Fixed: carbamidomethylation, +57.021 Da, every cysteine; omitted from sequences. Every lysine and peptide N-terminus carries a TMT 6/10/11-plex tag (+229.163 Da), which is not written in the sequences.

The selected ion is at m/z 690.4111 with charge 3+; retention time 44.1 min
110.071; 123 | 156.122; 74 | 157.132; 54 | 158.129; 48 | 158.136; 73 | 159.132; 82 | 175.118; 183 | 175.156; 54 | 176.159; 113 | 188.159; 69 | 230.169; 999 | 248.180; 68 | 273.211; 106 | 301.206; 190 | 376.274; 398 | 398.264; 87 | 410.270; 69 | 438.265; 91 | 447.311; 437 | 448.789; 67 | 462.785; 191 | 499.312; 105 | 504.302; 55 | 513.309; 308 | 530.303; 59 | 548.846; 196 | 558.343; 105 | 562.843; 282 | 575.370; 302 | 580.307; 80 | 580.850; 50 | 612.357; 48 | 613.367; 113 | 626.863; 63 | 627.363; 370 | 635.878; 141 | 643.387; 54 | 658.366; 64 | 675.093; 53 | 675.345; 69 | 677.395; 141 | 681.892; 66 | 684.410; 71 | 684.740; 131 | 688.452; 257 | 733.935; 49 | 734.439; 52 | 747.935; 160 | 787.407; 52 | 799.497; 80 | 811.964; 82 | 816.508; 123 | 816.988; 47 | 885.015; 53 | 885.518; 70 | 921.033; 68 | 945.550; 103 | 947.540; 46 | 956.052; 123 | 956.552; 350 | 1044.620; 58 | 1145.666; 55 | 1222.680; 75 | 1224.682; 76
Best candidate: AHKETVEQLQAK
Reliability: almost certain, 99%
PTMs: only the fixed ones; Molecular formula: C83[13C]12H160N21[15N]3O26; Calculated mass: 2068.2249 Da; Share of listed intensity explained: 62%; Bond coverage: 11 of 11; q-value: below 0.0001; Species: Mus musculus; Order taken from the database: none
Annotation:
110.071; 123 [immonium H] | 156.122; 74 [unassigned] | 157.132; 54 [unassigned] | 158.129; 48 [unassigned] | 158.136; 73 [unassigned] | 159.132; 82 [unassigned] | 175.118; 183 [unassigned] | 175.156; 54 [unassigned] | 176.159; 113 [unassigned] | 188.159; 69 [unassigned] | 230.169; 999 [tag ion] | 248.180; 68 [unassigned] | 273.211; 106 [a1] | 301.206; 190 [b1] | 376.274; 398 [y1] | 398.264; 87 [b3^2] | 410.270; 69 [a2] | 438.265; 91 [b2] | 447.311; 437 [y2] | 448.789; 67 [unassigned] | 462.785; 191 [b4^2] | 499.312; 105 [unassigned] | 504.302; 55 [b5-H2O^2] | 513.309; 308 [b5^2] | 530.303; 59 [unassigned] | 548.846; 196 [unassigned] | 558.343; 105 [y3-NH3] | 562.843; 282 [b6^2] | 575.370; 302 [y3] | 580.307; 80 [unassigned] | 580.850; 50 [unassigned] | 612.357; 48 [unassigned] | 613.367; 113 [unassigned] | 626.863; 63 [unassigned] | 627.363; 370 [b7^2] | 635.878; 141 [unassigned] | 643.387; 54 [unassigned] | 658.366; 64 [unassigned] | 675.093; 53 [unassigned] | 675.345; 69 [unassigned] | 677.395; 141 [unassigned] | 681.892; 66 [unassigned] | 684.410; 71 [parent-H2O^3] | 684.740; 131 [parent-NH3^3] | 688.452; 257 [y4] | 733.935; 49 [unassigned] | 734.439; 52 [unassigned] | 747.935; 160 [b9^2] | 787.407; 52 [unassigned] | 799.497; 80 [unassigned] | 811.964; 82 [b10^2] | 816.508; 123 [y5] | 816.988; 47 [unassigned] | 885.015; 53 [y11^2] | 885.518; 70 [y11^2 iso1] | 921.033; 68 [unassigned] | 945.550; 103 [y6] | 947.540; 46 [unassigned] | 956.052; 123 [unassigned] | 956.552; 350 [unassigned] | 1044.620; 58 [y7] | 1145.666; 55 [y8] | 1222.680; 75 [unassigned] | 1224.682; 76 [unassigned]

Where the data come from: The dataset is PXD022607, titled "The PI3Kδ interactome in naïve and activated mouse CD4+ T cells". Species of origin: Mus musculus. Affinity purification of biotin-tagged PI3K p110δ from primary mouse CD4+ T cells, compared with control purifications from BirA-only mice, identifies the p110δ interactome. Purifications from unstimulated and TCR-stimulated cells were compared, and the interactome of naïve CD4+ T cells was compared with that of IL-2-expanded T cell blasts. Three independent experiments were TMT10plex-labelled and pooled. Conditions of this sample: material: CD4+ T cell blasts; extract: streptavidin affinity purification; mixed: p110δ-AviTag vs control pull-down, unstimulated vs TCR-stimulated. enzyme=trypsin. The measurements used Q Exactive Plus as the mass spectrometer and HCD for fragmentation.